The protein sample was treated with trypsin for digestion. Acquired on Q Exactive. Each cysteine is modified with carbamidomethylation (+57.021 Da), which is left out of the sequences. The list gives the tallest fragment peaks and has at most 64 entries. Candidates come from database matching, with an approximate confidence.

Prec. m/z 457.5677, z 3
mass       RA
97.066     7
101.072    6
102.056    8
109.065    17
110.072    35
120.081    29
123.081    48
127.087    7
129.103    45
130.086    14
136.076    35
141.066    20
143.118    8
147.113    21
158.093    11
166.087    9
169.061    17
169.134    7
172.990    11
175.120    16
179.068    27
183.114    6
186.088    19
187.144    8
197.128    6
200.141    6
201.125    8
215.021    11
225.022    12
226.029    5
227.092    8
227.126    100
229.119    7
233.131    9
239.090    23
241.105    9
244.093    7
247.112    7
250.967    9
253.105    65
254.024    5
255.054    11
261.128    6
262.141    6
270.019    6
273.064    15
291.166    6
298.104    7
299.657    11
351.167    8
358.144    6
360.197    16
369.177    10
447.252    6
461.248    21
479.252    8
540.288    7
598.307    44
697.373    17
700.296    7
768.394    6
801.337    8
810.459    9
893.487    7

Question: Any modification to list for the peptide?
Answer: Yes. The peptide carries the following: oxidation on M5.

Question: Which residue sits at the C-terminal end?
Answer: Arginine (R)

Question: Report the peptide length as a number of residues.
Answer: 12 residues in total.

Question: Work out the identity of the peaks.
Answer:
175.120  y_1
360.197  y_3
461.248  y_4
598.307  y_5
299.657  y_5^2+
697.373  y_6
810.459  y_7
479.252  y_8^2+
186.088  b_2
447.252  y_8-CH4SO^2+
169.061  b_2-NH3
298.104  b_3-NH3
158.093  a_2
101.072  immonium Q
102.056  immonium E
110.072  immonium H

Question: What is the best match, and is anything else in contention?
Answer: ANEVM[Oxidation]LVHTQGR [99%]